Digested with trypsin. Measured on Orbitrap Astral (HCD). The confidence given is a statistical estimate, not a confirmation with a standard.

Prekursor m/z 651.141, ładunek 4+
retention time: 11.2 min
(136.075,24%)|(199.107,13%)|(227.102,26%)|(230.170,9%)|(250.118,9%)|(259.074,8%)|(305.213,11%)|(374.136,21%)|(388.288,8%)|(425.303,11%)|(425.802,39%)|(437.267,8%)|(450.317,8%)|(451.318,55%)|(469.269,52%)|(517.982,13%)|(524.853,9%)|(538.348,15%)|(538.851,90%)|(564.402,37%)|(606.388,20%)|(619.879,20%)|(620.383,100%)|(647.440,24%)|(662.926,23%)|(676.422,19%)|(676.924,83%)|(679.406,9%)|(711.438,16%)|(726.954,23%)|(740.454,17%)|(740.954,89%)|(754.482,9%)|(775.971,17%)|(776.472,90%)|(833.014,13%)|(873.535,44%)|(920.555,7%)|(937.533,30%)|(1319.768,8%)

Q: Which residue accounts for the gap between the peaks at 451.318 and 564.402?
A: That is a gap of 113.084, so it matches leucine or isoleucine (L/I) (residue mass 113.084).

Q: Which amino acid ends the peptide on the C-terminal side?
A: Lysine (K).

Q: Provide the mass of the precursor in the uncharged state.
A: First m/z − 1.00728, then × 4: 2600.535 Da.

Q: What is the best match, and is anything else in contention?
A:
#1 (tmtpro)-LK(tmtpro)PEYLQALPEM(ox)LK(tmtpro)	near certain, 99%

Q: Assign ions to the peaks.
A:
- 451.318: y1
- 564.402: y2
- 711.438: y3
- 937.533: y5
- 469.269: y5^2+
- 425.802: b2^2+
- 538.851: b4^2+
- 620.383: b5^2+
- 676.924: b6^2+
- 740.954: b7^2+
- 776.472: b8^2+
- 833.014: b9^2+
- 647.440: y3-CH4SO
- 873.535: y5-CH4SO
- 199.107: internal PE-CO
- 227.102: internal PE
- 374.136: internal PEM(ox)
- 136.075: imm Y
- 305.213: cleaved tag